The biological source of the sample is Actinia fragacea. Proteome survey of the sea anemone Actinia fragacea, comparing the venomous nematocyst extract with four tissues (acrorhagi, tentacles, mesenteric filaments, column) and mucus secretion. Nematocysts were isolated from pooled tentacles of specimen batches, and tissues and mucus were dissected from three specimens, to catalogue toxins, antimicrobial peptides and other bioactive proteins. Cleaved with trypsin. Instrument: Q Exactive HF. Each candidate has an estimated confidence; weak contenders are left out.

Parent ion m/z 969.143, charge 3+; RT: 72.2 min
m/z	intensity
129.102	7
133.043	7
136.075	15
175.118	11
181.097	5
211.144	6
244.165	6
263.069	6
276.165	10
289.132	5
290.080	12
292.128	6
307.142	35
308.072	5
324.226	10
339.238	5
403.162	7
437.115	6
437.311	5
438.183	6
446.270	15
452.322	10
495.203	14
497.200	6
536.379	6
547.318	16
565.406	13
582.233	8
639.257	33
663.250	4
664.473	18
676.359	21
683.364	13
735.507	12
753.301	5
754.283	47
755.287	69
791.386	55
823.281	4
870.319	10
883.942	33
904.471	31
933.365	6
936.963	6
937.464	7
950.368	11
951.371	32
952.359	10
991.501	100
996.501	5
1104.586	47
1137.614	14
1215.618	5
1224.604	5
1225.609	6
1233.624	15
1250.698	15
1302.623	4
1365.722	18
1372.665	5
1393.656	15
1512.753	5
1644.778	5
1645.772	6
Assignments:
  133.04 Imm-C(cam)
  175.12 y1
  211.14 PL internal
  263.07 DM(ox) internal
  276.17 y2
  290.08 C(cam)E internal
  308.07 M(ox)C(cam) internal
  324.23 b6-NH3²⁺
  339.24 b3
  403.16 C(cam)EL internal
  437.12 M(ox)C(cam)E internal
  437.31 PLLL internal
  446.27 y4
  452.32 b4
  536.38 PLLLV internal
  547.32 y5
  565.41 b5
  664.47 b6
  676.36 y6
  683.36 b13²⁺
  735.51 b7
  791.39 y7
  904.47 y8
  991.50 y9
  1104.59 y10
  1137.61 b11
  1215.62 y11-H2O
  1233.62 y11
  1250.70 b12
  1365.72 b13
  1393.66 y12
  1512.75 b14
Interpretation: KPLLLVAGDDDLDM(ox)C(cam)ELSLDETGLTR
Posterior probability: 99%
Could also be: nothing close
Mods: oxidation on M14 and carbamidomethylation on C15; Molecular formula: C122H205N31O46S2; Calculated monoisotopic mass: 2904.4096 Da; Explained intensity: 55%; Backbone bonds with an ion: 19 of 25